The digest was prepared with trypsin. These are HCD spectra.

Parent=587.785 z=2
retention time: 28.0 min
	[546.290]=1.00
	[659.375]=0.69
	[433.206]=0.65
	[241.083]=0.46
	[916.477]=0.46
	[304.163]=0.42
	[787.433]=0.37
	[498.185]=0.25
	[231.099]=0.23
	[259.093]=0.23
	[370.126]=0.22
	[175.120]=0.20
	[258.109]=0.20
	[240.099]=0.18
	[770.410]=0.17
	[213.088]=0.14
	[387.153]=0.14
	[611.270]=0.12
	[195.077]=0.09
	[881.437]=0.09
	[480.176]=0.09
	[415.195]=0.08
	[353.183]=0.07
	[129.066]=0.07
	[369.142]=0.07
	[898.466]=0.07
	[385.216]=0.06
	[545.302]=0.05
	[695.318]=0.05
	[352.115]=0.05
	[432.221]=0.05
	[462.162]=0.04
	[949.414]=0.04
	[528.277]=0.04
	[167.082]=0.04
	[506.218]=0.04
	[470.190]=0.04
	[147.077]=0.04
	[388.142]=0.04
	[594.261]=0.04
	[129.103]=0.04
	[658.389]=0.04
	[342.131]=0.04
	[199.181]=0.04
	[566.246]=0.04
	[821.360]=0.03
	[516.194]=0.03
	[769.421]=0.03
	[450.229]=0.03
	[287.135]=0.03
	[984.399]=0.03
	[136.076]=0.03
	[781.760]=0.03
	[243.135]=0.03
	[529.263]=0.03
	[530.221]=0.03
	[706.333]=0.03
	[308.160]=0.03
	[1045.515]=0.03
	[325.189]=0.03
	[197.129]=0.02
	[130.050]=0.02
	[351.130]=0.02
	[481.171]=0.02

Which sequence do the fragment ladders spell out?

The precursor's neutral mass is 1173.555 Da, given m/z 587.785 and charge 2+.

Here is the y series, read from the C-terminus and starting from water plus a proton (19.018):
y1 175.120: +156.102 = R
y2 304.163: +129.043 = E
y3 433.206: +129.043 = maybe E
y4 546.290: +113.084 = L/I
y5 659.375: +113.085 = L/I
y6 787.433: +128.058 = Q
y7 916.477: +129.044 = E
y8 1045.515: +129.038 = E
From the last y ion up to MH+: 129.05 = E

b ladder, starting at 1.007 for a proton, read from the N-terminus:
b2 259.093: +258.086 = maybe E + E
b4 516.194: +257.101 = a gap (could be A + W, or C(+57.02) + P, or E + Q, in either order)

So far the sequence reads EEEQLL{129.043}ER, with masses in place of the unread parts. I and L are not distinguished.

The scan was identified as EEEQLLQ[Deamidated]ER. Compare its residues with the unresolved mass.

129.043 = Q[Deamidated] (calculated 129.043)
Total: 1173.551 Da calculated, 1173.555 Da from the precursor.

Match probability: 99%
What each peak is: 175.120 -> y1, 304.163 -> y2, 433.206 -> y3, 546.290 -> y4, 659.375 -> y5, 787.433 -> y6, 916.477 -> y7, 1045.515 -> y8, 259.093 -> b2, 516.194 -> b4, 287.135 -> y2-17, 415.195 -> y3-18, 528.277 -> y4-18, 529.263 -> y4-17, 769.421 -> y6-18, 770.410 -> y6-17, 385.216 -> y6-18^2+, 898.466 -> y7-18, 450.229 -> y7-17^2+, 241.083 -> b2-18, 370.126 -> b3-18, 498.185 -> b4-18, 611.270 -> b5-18, 231.099 -> a2, 240.099 -> EQ-18 internal, 243.135 -> LQ[Deamidated] internal, 258.109 -> EQ internal, 369.142 -> EEQ-18 internal, 387.153 -> EEQ internal